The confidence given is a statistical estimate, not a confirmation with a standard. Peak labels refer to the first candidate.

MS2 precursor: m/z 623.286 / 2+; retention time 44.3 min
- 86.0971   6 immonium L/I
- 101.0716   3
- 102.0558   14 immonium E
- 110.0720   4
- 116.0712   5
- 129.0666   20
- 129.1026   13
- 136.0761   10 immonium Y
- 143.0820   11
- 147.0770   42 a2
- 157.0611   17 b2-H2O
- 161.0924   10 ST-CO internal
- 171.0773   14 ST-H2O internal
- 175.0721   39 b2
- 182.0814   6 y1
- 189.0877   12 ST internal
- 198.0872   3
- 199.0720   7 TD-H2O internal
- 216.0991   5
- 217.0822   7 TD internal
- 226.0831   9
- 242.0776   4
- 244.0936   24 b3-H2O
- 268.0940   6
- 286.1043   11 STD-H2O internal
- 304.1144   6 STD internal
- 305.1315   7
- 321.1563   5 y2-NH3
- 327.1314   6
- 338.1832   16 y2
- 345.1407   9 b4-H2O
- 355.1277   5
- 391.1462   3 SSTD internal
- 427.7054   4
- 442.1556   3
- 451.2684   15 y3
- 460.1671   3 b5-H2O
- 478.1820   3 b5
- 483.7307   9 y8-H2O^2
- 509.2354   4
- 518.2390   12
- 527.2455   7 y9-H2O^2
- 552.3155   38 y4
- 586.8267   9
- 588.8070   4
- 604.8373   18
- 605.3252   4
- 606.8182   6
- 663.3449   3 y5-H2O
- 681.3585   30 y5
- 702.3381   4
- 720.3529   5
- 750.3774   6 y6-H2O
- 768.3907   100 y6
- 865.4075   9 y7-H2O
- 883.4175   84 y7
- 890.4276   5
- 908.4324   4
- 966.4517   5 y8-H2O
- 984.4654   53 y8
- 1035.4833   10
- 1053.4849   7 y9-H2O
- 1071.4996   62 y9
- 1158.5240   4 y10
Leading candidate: SSSTDSETLRY (confidence 99%)
Calculated mass: 1244.5521 Da | Intensity explained: 78% | Bonds covered: 10 of 10 | Protein: Synaptotagmin-like protein 2 (SYTL2, Q9HCH5) | Position in protein: 279-289 | Organism: Homo sapiens | Residues whose order the peaks leave open: none

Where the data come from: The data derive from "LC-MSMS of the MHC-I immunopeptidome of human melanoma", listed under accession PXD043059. Taxon: Homo sapiens. Experimental condition: extract: MHC class I immunoprecipitated peptides. The peptides were analyzed without enzymatic digestion. Note that the instrument was orbitrap.